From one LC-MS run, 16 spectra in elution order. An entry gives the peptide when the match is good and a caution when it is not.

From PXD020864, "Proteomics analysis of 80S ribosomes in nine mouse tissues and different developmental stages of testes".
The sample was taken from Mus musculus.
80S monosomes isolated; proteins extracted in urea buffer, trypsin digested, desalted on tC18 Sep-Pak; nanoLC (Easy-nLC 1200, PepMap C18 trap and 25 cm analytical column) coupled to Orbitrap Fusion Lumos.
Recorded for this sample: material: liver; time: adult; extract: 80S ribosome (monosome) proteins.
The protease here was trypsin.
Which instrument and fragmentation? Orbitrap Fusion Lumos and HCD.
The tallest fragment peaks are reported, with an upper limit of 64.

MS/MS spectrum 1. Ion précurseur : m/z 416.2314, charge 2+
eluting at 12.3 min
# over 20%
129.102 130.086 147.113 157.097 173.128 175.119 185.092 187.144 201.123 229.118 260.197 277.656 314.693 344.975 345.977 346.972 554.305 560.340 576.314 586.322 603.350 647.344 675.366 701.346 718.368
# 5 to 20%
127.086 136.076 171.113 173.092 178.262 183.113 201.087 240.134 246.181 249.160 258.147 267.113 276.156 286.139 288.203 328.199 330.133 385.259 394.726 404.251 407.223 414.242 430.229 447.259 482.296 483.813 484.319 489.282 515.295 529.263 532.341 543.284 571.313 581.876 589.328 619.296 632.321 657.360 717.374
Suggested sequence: LDGVK[Carbamyl]EK [0.80] / [Carbamyl]-LDGVKEK [0.05]
Protein match: Albumin (Alb, P07724); Protein positions: 206-212
Explained peaks, taking the likeliest candidate: 147.113 is y1, 276.156 is y2, 447.259 is y3, 603.350 is y5, 718.368 is y6, 229.118 is b2, 286.139 is b3, 129.102 is y1-H2O, 130.086 is y1-NH3, 430.229 is y3-NH3, 586.322 is y5-NH3, 701.346 is y6-NH3, 201.123 is a2, 258.147 is a3, 407.223 is parent-H2O++, 328.199 is internal GVK[Carbamyl]

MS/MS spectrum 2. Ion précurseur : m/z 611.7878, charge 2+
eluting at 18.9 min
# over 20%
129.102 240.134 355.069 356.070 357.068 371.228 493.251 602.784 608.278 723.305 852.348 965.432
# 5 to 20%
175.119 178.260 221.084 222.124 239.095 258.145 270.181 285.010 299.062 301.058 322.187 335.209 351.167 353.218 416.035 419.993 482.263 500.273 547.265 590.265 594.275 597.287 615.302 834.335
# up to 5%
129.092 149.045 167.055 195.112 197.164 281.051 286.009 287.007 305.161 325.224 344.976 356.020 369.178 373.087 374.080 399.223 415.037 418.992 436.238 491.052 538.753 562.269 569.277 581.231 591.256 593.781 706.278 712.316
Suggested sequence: EKIEDN[Deamidated]GNFR [0.99]
Molecular formula: C51H79N15O20; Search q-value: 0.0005
Explained peaks: 175.119 is y1, 322.187 is y2, 493.251 is y4, 608.278 is y5, 723.305 is y6, 852.348 is y7, 965.432 is y8, 547.265 is y9++, 258.145 is b2, 371.228 is b3, 500.273 is b4, 615.302 is b5, 305.161 is y2-NH3, 591.256 is y5-NH3, 706.278 is y6-NH3, 834.335 is y7-H2O, 538.753 is y9-NH3++, 240.134 is b2-H2O, 353.218 is b3-H2O, 482.263 is b4-H2O, 597.287 is b5-H2O, 712.316 is b6-H2O, 602.784 is parent-H2O++

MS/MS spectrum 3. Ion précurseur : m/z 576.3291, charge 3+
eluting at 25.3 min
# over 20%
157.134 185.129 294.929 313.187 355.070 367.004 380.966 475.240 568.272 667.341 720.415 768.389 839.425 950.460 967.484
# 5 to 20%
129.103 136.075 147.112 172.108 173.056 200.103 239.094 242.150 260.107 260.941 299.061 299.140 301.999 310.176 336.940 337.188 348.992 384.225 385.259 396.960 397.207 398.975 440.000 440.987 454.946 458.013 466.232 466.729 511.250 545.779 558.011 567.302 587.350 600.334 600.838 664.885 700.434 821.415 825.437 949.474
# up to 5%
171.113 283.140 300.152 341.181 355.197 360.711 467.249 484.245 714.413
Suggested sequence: VAEVKGPAHHLLLGER as its M+1 isotope [0.40]
Explained peaks: 587.350 is y5, 700.434 is y6, 600.334 is y11++, 171.113 is b2, 300.152 is b3, 600.838 is y11++ iso1

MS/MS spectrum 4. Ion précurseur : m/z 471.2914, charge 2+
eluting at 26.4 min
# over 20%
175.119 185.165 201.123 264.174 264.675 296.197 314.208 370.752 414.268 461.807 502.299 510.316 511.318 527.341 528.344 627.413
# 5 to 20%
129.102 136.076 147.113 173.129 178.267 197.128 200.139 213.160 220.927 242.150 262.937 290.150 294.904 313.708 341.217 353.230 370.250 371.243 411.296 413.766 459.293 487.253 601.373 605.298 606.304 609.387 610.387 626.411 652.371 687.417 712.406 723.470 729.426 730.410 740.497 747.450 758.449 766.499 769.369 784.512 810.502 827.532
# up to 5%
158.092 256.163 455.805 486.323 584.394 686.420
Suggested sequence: VIQVPSK[Carbamyl]K [0.40]
Explained peaks: 147.113 is y1, 502.299 is y4, 601.373 is y5, 729.426 is y6, 213.160 is b2, 341.217 is b3, 129.102 is y1-H2O, 185.165 is a2

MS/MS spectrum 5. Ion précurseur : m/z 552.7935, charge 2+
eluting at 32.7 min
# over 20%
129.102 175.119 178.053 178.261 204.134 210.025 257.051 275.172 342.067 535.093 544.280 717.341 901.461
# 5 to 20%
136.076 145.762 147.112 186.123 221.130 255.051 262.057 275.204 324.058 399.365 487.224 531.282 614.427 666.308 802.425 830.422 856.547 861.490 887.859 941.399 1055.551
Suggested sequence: [Carbamyl]-RATDVMIAGK [0.65]
Explained peaks: 147.112 is y1, 204.134 is y2, 275.172 is y3, 487.224 is b4, 717.341 is b6, 830.422 is b7, 901.461 is b8, 129.102 is y1-H2O, 186.123 is y2-H2O, 802.425 is a7, 544.280 is parent-NH3++

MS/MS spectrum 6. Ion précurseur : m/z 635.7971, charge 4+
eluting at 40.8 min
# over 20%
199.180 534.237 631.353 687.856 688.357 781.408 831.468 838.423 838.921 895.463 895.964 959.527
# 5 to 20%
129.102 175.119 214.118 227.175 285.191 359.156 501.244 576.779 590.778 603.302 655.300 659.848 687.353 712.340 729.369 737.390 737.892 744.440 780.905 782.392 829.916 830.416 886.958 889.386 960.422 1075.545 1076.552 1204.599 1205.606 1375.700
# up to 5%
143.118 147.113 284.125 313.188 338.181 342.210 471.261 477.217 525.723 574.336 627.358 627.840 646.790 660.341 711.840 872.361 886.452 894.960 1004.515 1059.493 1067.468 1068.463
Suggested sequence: TGVHHYSGNNIELGTAC[Carbamidomethyl]GK[Carbamyl]YYR [0.90]
Molecular formula: C109H162N34O35S; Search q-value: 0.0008; Protein match: Large ribosomal subunit protein eL30 (Rpl30, P62889); Protein positions: 69-90
Explained peaks: 175.119 is y1, 338.181 is y2, 501.244 is y3, 729.369 is y5, 889.386 is y6, 960.422 is y7, 477.217 is b9++, 1067.468 is b10, 534.237 is b10++, 590.778 is b11++, 655.300 is b12++, 711.840 is b13++, 712.340 is y5-NH3, 872.361 is y6-NH3, 525.723 is b10-NH3++, 646.790 is b12-NH3++, 1068.463 is b10 iso1

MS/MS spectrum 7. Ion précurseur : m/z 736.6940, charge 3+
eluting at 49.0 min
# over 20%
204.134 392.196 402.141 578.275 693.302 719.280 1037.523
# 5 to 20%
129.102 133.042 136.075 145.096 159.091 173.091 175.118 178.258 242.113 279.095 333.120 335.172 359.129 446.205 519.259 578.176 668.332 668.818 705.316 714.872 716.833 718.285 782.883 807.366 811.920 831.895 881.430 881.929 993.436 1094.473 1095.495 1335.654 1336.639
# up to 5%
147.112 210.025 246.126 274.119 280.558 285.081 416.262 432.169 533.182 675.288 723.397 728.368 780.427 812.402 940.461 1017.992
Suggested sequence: TAC[Carbamidomethyl]LVVNNPSNPC[Carbamidomethyl]GSVFSKR as its M+1 isotope [0.90]
Molecular formula: C92H151N29O30S2; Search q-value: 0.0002; Protein match: Tyrosine aminotransferase (Tat, Q8QZR1); Protein positions: 209-228
Explained peaks: 175.118 is y1, 723.397 is y6, 780.427 is y7, 940.461 is y8, 1037.523 is y9, 519.259 is y9++, 1335.654 is y12, 668.332 is y12++, 831.895 is y15++, 881.430 is y16++, 1017.992 is y18++, 173.091 is b2, 333.120 is b3, 446.205 is b4, 716.833 is y13-NH3++, 145.096 is a2, 402.141 is internal PC[Carbamidomethyl]GS, 133.042 is C(cam) immonium, 881.929 is y16++ iso1

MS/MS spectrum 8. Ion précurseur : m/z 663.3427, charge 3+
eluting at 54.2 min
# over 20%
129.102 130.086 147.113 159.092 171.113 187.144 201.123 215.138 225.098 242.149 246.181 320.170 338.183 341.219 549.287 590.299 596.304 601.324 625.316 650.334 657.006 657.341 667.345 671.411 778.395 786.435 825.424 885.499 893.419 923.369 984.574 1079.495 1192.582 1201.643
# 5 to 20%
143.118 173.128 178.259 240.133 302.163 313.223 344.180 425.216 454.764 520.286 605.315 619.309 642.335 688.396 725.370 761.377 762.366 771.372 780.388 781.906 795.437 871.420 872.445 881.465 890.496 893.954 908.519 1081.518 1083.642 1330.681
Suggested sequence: LSHSIEKLWDQTSSEVK as its M+1 isotope [0.99]
Molecular formula: C87H139N23O30; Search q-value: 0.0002; Protein match: Retinol dehydrogenase 7 (Rdh7, O88451); Protein positions: 218-234
Explained peaks: 147.113 is y1, 246.181 is y2, 549.287 is y5, 650.334 is y6, 778.395 is y7, 893.419 is y8, 1079.495 is y9, 1192.582 is y10, 725.370 is y12++, 781.906 is y13++, 825.424 is y14++, 893.954 is y15++, 625.316 is y16+++, 201.123 is b2, 338.183 is b3, 425.216 is b4, 667.345 is b6, 795.437 is b7, 908.519 is b8, 454.764 is b8++, 605.315 is b10++, 871.420 is b15++, 129.102 is y1-H2O, 130.086 is y1-NH3, 761.377 is y7-NH3, 320.170 is b3-H2O, 520.286 is b5-H2O, 596.304 is b10-H2O++, 173.128 is a2, 657.006 is parent-H2O+++, 657.341 is parent-NH3+++, 225.098 is internal SH, 159.092 is W immonium

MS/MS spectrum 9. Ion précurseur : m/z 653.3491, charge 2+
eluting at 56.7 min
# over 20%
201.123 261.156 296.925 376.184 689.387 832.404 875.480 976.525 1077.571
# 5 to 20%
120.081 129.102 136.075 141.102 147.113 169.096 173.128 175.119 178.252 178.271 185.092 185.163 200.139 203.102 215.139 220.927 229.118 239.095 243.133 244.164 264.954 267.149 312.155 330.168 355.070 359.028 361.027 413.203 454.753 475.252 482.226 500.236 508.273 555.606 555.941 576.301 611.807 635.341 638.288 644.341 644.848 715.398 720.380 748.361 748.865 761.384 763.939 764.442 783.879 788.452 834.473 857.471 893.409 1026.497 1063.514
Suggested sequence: DITTSVLTVN[Deamidated]NK [0.95] / DITTSVLTVNN[Deamidated]K [0.05]
Molecular formula: C55H96N14O22; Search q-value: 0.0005; Protein match: Glycine N-methyltransferase (Gnmt, Q9QXF8); Protein positions: 202-213
Explained peaks, taking the likeliest candidate: 147.113 is y1, 261.156 is y2, 376.184 is y3, 475.252 is y4, 576.301 is y5, 689.387 is y6, 788.452 is y7, 875.480 is y8, 976.525 is y9, 1077.571 is y10, 229.118 is b2, 330.168 is b3, 129.102 is y1-H2O, 857.471 is y8-H2O, 312.155 is b3-H2O, 413.203 is b4-H2O, 500.236 is b5-H2O, 201.123 is a2, 644.341 is parent-H2O++, 644.848 is parent-NH3++, 185.092 is internal TT-H2O, 203.102 is internal TT, 215.139 is internal IT

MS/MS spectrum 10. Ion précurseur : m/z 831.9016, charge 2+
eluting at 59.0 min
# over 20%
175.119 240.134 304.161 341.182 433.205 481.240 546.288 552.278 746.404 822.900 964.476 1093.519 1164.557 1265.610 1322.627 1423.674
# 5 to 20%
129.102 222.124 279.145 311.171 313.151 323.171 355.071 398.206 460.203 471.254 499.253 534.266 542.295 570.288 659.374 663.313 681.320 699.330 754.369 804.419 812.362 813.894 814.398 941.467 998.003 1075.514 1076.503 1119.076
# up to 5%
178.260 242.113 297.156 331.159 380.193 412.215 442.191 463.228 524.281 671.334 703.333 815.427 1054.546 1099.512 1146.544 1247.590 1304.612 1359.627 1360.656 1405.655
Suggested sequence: none found

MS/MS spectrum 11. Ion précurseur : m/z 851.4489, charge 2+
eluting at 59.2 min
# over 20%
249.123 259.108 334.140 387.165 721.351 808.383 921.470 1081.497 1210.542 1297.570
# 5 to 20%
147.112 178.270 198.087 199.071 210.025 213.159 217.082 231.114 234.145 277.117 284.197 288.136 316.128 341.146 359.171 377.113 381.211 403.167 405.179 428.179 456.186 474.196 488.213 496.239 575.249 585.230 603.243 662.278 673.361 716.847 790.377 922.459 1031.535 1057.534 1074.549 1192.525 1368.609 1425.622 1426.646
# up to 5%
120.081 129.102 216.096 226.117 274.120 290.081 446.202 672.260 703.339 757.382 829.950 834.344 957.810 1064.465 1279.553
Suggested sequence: VLAAC[Carbamidomethyl]LTEK[Carbamyl]GAEQLR [0.25]
Explained peaks: 673.361 is y6, 1074.549 is y9, 213.159 is b2, 284.197 is b3, 1057.534 is y9-NH3

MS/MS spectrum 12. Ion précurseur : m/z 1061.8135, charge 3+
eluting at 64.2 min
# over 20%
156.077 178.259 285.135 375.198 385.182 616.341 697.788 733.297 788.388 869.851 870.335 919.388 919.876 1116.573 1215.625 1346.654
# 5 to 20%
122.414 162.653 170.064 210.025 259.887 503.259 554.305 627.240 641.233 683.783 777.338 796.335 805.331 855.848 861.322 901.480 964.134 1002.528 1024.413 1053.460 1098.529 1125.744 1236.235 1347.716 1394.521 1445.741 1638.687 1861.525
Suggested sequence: C[Carbamidomethyl]NVSN[Ammonia-loss]THTSHC[Carbamidomethyl]LASGEVMVNTLGDLQGNGK [0.20] / C[Carbamidomethyl]N[Ammonia-loss]VSNTHTSHC[Carbamidomethyl]LASGEVMVNTLGDLQGNGK [0.15]
Explained peaks, taking the likeliest candidate: 375.198 is y4, 503.259 is y5, 616.341 is y6, 788.388 is y8, 901.480 is y9, 1002.528 is y10, 1116.573 is y11, 1215.625 is y12, 1346.654 is y13, 1445.741 is y14, 641.233 is b11++, 697.788 is b12++, 733.297 is b13++, 805.331 is b15++, 869.851 is b16++, 919.388 is b17++, 796.335 is b15-H2O++, 861.322 is b16-NH3++

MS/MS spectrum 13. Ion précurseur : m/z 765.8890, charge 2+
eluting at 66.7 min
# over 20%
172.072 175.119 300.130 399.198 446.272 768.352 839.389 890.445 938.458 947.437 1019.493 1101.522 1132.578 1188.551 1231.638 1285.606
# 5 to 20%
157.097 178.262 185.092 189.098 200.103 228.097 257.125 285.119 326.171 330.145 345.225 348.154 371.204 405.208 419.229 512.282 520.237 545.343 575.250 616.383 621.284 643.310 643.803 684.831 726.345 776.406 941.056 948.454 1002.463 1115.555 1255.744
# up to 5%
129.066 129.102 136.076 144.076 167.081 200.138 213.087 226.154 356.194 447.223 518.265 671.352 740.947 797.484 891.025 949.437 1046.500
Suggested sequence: [Carbamyl]-GAQVIENC[Carbamidomethyl]AVTGIR [0.90]
Molecular formula: C62H107N21O22S; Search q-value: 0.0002; Protein match: Sarcosine dehydrogenase, mitochondrial (Sardh, Q99LB7); Protein positions: 229-242
Explained peaks: 175.119 is y1, 345.225 is y3, 446.272 is y4, 545.343 is y5, 616.383 is y6, 776.406 is y7, 890.445 is y8, 1019.493 is y9, 1132.578 is y10, 1231.638 is y11, 172.072 is b2, 300.130 is b3, 399.198 is b4, 512.282 is b5, 1002.463 is y9-NH3, 1115.555 is y10-NH3, 671.352 is y12-H2O++, 144.076 is a2, 371.204 is a4, 200.103 is internal AQ

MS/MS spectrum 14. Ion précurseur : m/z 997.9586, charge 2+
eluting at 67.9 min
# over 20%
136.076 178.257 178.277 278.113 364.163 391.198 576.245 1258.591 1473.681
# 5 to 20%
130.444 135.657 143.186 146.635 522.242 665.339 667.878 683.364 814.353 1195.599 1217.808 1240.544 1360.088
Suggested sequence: [Carbamyl]-AYLMSQPLAYHTPDC[Carbamidomethyl]GK [0.40]
Explained peaks: 364.163 is y3, 576.245 is y5, 814.353 is y7, 1258.591 is y11, 1473.681 is y13, 278.113 is b2, 391.198 is b3, 522.242 is b4, 136.076 is Y immonium

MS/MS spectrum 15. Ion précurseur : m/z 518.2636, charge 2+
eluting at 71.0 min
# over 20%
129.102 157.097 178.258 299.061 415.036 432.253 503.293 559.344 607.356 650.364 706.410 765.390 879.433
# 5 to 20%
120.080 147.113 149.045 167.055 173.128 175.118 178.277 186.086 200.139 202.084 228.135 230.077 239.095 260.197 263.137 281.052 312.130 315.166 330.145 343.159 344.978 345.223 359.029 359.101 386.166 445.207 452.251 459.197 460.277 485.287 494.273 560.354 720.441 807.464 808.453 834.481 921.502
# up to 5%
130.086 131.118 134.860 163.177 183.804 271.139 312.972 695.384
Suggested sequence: [Carbamyl]-LNDFASAVR [0.90]
Molecular formula: C44H70N14O15; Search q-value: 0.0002; Protein match: Cytochrome c oxidase subunit 5A, mitochondrial (Cox5a, P12787); Protein positions: 95-103
Explained peaks: 175.118 is y1, 345.223 is y3, 432.253 is y4, 503.293 is y5, 650.364 is y6, 765.390 is y7, 879.433 is y8, 157.097 is b1, 271.139 is b2, 386.166 is b3, 485.287 is y5-H2O, 129.102 is a1, 120.080 is F immonium

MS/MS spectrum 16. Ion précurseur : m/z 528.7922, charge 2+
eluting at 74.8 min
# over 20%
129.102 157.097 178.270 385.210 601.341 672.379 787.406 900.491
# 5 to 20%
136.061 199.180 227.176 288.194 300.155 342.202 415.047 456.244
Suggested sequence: [Carbamyl]-LLDAAGANLR [0.40]
Explained peaks: 601.341 is y6, 672.379 is y7, 787.406 is y8, 900.491 is y9, 157.097 is b1, 385.210 is b3, 456.244 is b4, 129.102 is a1, 300.155 is internal LDA